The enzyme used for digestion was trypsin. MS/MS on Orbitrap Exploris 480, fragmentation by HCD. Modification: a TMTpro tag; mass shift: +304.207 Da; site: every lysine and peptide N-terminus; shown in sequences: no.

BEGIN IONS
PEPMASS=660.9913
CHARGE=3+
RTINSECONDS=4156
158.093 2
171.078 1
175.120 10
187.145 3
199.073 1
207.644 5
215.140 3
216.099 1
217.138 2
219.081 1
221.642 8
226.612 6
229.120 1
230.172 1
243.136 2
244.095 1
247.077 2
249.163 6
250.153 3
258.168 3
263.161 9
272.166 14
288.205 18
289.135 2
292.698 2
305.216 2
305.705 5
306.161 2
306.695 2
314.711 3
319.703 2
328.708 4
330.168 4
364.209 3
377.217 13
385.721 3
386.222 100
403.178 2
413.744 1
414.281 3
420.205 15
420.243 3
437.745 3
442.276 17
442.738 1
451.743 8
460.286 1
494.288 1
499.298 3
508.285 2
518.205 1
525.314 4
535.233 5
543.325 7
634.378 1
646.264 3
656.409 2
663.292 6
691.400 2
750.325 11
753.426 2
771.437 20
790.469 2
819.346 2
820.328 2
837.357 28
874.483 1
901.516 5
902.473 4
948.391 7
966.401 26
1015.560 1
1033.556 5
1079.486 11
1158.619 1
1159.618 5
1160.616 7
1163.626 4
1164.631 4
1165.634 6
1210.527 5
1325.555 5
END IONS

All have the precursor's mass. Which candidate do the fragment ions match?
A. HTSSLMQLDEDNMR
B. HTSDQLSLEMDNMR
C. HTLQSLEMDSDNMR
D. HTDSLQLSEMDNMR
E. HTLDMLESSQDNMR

Candidate E: HTLDMLESSQDNMR. Number of matched b and y ions: 8 for A, 8 for B, 11 for C, 8 for D and 23 for E.

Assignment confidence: firm
Fragment annotation: 175.120 y1; 306.161 y2; 420.205 y3; 535.233 y4; 663.292 y5; 750.325 y6; 837.357 y7; 966.401 y8; 1079.486 y9; 1210.527 y10; 1325.555 y11; 442.276 b1; 221.642 b1 2+; 543.325 b2; 272.166 b2 2+; 656.409 b3; 328.708 b3 2+; 771.437 b4; 386.222 b4 2+; 902.473 b5; 451.743 b5 2+; 1015.560 b6; 508.285 b6 2+; 158.093 y1-NH3; 289.135 y2-NH3; 403.178 y3-NH3; 518.205 y4-NH3; 646.264 y5-NH3; 819.346 y7-H2O; 820.328 y7-NH3; 948.391 y8-H2O; 525.314 b2-H2O; 263.161 b2-H2O 2+; 319.703 b3-H2O 2+; 753.426 b4-H2O; 377.217 b4-H2O 2+; 442.738 b5-H2O 2+; 414.281 a1; 874.483 a5; 187.145 internal TL-CO; 215.140 internal TL; 216.099 internal SQ; 219.081 internal DM-CO; 229.120 internal LD; 243.136 internal LE; 244.095 internal QD; 247.077 internal DM; 330.168 internal TLD; 305.216 whole tag